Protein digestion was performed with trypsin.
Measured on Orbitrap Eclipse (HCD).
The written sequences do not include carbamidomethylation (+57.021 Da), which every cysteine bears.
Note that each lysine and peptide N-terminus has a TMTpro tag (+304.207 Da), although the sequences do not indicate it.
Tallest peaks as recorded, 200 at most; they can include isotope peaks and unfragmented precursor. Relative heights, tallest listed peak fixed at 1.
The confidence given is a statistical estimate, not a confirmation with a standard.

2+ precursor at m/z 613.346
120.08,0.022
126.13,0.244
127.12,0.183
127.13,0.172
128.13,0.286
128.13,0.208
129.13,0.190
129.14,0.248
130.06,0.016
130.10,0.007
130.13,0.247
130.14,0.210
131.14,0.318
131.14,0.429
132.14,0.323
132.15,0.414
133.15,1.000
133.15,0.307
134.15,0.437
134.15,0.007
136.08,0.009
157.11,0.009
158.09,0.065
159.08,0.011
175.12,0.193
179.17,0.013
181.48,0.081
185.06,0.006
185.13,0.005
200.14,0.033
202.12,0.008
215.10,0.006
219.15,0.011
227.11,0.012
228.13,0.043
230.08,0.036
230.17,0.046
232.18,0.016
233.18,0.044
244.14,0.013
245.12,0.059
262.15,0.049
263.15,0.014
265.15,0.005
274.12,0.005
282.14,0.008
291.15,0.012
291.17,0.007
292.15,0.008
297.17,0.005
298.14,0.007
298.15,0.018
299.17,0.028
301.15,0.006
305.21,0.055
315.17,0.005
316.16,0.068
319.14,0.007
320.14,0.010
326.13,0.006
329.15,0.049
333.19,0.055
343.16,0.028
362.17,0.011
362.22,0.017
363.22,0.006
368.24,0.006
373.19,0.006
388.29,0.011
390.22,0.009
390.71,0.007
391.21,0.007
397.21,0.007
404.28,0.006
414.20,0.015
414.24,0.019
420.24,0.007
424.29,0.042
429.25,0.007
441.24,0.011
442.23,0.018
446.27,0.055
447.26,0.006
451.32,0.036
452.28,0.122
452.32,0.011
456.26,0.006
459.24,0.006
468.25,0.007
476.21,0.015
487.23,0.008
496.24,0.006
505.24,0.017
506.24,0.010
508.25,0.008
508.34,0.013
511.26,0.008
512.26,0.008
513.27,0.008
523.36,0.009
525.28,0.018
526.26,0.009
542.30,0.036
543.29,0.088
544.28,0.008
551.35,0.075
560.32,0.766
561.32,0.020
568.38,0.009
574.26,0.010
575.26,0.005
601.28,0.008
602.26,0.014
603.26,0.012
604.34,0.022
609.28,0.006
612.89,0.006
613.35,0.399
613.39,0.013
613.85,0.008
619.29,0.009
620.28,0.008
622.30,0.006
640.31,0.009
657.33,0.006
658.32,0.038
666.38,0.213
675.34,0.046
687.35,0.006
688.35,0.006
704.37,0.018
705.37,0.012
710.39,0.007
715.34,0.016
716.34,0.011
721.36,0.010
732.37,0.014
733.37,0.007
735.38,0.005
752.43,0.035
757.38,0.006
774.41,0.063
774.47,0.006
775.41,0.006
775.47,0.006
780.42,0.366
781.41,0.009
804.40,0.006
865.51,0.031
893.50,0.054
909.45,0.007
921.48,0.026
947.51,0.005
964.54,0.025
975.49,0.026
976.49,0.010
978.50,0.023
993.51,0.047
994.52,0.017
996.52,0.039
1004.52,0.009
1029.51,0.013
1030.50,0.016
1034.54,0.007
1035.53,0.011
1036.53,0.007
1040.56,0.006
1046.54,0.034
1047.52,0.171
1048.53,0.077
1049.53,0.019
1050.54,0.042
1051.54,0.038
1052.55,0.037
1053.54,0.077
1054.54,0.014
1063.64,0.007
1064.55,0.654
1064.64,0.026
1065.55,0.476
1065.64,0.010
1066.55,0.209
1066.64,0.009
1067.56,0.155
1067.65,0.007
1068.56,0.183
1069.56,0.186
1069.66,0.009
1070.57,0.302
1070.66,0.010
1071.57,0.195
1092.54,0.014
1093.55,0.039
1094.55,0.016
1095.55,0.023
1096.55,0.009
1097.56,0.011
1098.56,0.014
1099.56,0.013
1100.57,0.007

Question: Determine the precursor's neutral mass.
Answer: Result 1224.677 Da; calc: (m/z − 1.00728) × 2.

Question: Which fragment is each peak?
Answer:
175.12  y1 +R
262.15  y2 +S
333.19  y3 +A
446.27  y4 +I
560.32  y5 +N
675.34  y6 +D
774.41  y7 +V
452.28  b1 +F
551.35  b2 +V
666.38  b3 +D
780.42  b4 +N
893.50  b5 +I
964.54  b6 +A
157.11  y1-18
158.09  y1-17
244.14  y2-18
245.12  y2-17
316.16  y3-17
429.25  y4-17
542.30  y5-18
543.29  y5-17
657.33  y6-18
658.32  y6-17
757.38  y7-17
947.51  b6-17
424.29  a1
523.36  a2
752.43  a4
865.51  a5
604.34  parent-18^2
613.35  parent^2
159.08  internal AS
185.13  internal IA
200.14  internal NI-28
215.10  internal VD
228.13  internal NI
230.08  internal DN
299.17  internal NIA
329.15  internal VDN
343.16  internal DNI
414.20  internal DNIA
442.23  internal VDNI
120.08  imm F
305.21  tag ion
126.13  tag reporter
127.12  tag reporter
127.13  tag reporter
128.13  tag reporter
128.13  tag reporter
129.13  tag reporter
129.14  tag reporter
130.13  tag reporter
130.14  tag reporter
131.14  tag reporter
131.14  tag reporter
132.14  tag reporter
132.15  tag reporter
133.15  tag reporter
133.15  tag reporter
134.15  tag reporter
134.15  tag reporter
263.15  y2 iso1
561.32  y5 iso1
613.85  parent^2 iso1
775.41  y7 iso1

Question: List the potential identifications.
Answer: FVDNIASR
ID confidence: 0.99